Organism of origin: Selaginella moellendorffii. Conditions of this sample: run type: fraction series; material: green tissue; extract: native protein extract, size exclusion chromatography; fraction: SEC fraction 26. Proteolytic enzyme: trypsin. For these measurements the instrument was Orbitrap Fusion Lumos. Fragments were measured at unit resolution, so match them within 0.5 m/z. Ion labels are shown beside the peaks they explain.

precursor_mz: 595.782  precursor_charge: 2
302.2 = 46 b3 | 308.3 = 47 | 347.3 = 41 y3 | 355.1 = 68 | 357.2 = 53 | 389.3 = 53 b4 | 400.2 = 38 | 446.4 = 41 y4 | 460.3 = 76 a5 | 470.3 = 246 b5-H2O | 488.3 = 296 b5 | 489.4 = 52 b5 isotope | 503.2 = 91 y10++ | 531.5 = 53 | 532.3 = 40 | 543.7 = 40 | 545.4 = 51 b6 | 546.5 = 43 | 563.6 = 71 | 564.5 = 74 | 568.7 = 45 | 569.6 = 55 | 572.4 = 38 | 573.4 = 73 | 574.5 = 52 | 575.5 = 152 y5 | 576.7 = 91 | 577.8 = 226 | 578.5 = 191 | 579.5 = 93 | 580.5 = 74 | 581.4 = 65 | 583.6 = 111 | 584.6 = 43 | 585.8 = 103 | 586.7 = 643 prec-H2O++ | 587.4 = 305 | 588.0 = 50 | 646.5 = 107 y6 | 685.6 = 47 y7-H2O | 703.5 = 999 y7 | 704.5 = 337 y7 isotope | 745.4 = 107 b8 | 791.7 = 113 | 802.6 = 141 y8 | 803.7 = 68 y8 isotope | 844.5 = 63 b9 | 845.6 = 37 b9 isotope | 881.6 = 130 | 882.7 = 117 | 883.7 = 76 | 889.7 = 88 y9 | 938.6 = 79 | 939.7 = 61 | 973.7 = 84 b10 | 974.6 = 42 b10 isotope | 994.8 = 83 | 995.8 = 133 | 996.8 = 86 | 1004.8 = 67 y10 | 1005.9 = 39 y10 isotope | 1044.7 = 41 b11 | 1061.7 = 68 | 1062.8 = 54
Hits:
1. ADDSVGAEVEAK [99%]
Modifications: none | Molecular formula: C48H79N13O22 | Calculated monoisotopic mass: 1189.5463 Da | Bond coverage: 10 of 11 | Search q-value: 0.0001 | Residues the ladder does not order: A1-D2